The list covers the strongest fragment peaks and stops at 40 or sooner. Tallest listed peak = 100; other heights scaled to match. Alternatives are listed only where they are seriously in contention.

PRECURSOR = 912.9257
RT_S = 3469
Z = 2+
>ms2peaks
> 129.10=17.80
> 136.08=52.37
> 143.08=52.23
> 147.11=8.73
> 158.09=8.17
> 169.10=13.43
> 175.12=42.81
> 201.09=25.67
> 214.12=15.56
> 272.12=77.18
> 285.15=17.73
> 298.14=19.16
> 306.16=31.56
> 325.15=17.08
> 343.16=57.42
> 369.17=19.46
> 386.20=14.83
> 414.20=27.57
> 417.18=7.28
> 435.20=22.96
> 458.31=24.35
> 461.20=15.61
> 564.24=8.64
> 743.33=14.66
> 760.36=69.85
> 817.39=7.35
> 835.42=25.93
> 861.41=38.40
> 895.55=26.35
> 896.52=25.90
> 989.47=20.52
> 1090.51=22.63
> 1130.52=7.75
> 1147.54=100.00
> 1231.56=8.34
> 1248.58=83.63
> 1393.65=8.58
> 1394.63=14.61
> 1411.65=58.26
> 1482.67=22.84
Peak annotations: 175.12 y1 +R, 306.16 y2 +M, 435.20 y3 +E, 564.24 y4 +E, 760.36 y6 +PV, 861.41 y7 +T, 989.47 y8 +Q, 1090.51 y9 +T, 1147.54 y10 +G, 1248.58 y11 +T, 1411.65 y12 +Y, 1482.67 y13 +A, 143.08 b2 +AA, 272.12 b3 +E, 343.16 b4 +A, 414.20 b5 +A, 158.09 y1-NH3, 743.33 y6-NH3, 1130.52 y10-NH3, 1231.56 y11-NH3, 1393.65 y12-H2O, 1394.63 y12-NH3, 325.15 b4-H2O, 386.20 a5, 201.09 internal AE, 136.08 Y immonium
Matches:
1. AAEAAYTGTQTPVEEMR | 99%
Modifications: none; Theoretical neutral mass: 1823.8360 Da; Mass error: +0.5 ppm; Explained intensity: 79%; Backbone bonds with an ion: 14 of 16; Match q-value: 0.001

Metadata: Sample details: organism: human gut metagenome; material: feces. The peptides result from digestion with trypsin. MS used: Q Exactive HF.